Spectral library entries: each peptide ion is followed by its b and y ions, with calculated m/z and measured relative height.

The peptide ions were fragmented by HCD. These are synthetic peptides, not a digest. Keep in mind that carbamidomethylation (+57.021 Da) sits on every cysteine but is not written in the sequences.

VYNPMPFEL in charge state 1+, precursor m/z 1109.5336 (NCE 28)
377.182	20	b3
474.235	23	b4
505.266	100	y4
605.275	10	b5
636.306	8	y5
733.359	51	y6
847.402	9	y7

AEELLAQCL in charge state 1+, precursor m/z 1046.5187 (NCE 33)
132.102	3	y1
201.087	54	b2
292.133	54	y2
330.130	100	b3
420.191	10	y3
443.214	62	b4
491.228	4	y4
556.298	19	b5
604.312	2	y5
627.335	12	b6
717.396	1	y6
755.393	2	b7
915.424	1	b8

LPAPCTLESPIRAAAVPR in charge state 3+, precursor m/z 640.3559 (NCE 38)
175.119	15	y1
186.124	1	y3(2+)
211.144	39	b2
272.172	15	y2
282.181	9	b3
370.730	1	y7(2+)
371.240	3	y3
442.277	3	y4
475.798	8	y9(2+)
513.314	5	y5
519.314	44	y10(2+)
583.836	20	y11(2+)
584.352	20	y6
640.378	25	y12(2+)
690.902	72	y13(2+)
740.453	1	y7
770.917	67	y14(2+)
819.443	100	y15(2+)
854.962	41	y16(2+)
903.488	11	y17(2+)
1037.621	1	y10

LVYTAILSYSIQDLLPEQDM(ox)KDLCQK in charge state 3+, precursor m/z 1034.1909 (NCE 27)
147.113	5	y1
213.160	39	b2
275.171	4	y2
376.223	13	b3
435.202	9	y3
477.271	11	b4
548.308	43	b5
661.392	47	b6
663.313	7	y5
704.316	45	y11(2+)
760.858	14	y12(2+)
774.476	14	b7
791.408	4	y6
817.400	8	y13(2+)
861.508	4	b8
874.913	8	y14(2+)
938.443	12	y7
938.943	12	y15(2+)
995.485	14	y16(2+)
1039.001	49	y17(2+)
1053.470	5	y8
1120.532	52	y18(2+)
1164.048	100	y19(2+)
1220.590	80	y20(2+)
1277.132	47	y21(2+)
1277.143	47	b22(2+)
1312.651	32	y22(2+)
1352.746	4	b12
1363.175	20	y23(2+)
1407.624	99	y11
1444.706	27	y24(2+)
1520.708	16	y12
1633.792	8	y13
1748.819	5	y14

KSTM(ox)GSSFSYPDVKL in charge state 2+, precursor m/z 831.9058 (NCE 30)
132.102	2	y1
216.134	5	b2
260.197	100	y2
317.182	3	b3
359.265	44	y3
464.217	4	b4
465.205	3	b9(2+)
474.292	6	y4
571.345	58	y5
608.271	4	b6
695.303	5	b7
734.408	12	y6
767.858	2	y14(2+)
821.440	6	y7
842.371	8	b8
929.403	14	b9
968.509	3	y8
1055.541	3	y9
1092.467	33	b10
1142.573	3	y10
1199.594	9	y11
1304.546	20	b12
1403.615	8	b13

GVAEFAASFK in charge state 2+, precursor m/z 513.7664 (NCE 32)
147.113	20	y1
157.097	65	b2
228.134	22	b3
294.181	15	y2
335.682	3	y6(2+)
357.177	5	b4
381.213	27	y3
452.250	19	y4
523.287	31	y5
670.356	73	y6
799.398	43	y7
870.436	100	y8

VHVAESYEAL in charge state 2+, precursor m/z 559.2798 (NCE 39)
132.102	69	y1
203.139	41	y2
237.135	100	b2
268.645	1	b5(2+)
312.161	1	b6(2+)
336.203	66	b3
393.693	1	b7(2+)
407.240	19	b4
536.283	19	b5
623.315	22	b6
786.378	7	b7
915.421	7	b8
986.458	1	b9